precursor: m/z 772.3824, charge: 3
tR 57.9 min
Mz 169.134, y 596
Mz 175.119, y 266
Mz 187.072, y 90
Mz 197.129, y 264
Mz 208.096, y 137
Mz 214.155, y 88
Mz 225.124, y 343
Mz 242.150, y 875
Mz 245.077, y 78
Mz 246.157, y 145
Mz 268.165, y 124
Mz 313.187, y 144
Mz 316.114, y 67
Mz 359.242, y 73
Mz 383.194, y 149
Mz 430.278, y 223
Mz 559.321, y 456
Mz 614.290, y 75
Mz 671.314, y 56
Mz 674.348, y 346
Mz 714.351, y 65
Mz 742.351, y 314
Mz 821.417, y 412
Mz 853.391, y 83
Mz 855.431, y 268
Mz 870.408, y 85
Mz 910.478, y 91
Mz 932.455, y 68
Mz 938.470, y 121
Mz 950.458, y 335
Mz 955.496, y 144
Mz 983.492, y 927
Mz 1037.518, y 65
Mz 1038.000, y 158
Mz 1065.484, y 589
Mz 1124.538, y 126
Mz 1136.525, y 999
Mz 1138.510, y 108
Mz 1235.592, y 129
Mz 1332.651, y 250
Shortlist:
1. LQAAERGEQPVADEFDEALAR, probability 99%
Chemical formula: C98H155N29O36 | Calculated mass: 2314.1190 Da | Cleavages seen: 15 of 20
Fragment annotation:
- 175.119: y1
- 246.157: y2
- 359.242: y3
- 430.278: y4
- 559.321: y5
- 674.348: y6
- 821.417: y7
- 950.458: y8
- 1065.484: y9
- 1136.525: y10
- 1235.592: y11
- 1332.651: y12
- 242.150: b2
- 313.187: b3
- 855.431: b8
- 983.492: b9
- 932.455: y8-H2O
- 225.124: b2-NH3
- 214.155: a2
- 955.496: a9
- 169.134: internal PV-CO
- 187.072: internal GE
- 197.129: internal PV
- 245.077: internal DE
- 268.165: internal PVA
- 316.114: internal ADE
- 383.194: internal PVAD

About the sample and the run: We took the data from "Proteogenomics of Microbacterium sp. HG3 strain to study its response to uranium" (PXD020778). Organism of origin: Microbacterium sp. The sample: strain: HG3. Cleavage enzyme: trypsin. Acquisition instrument: Q Exactive HF.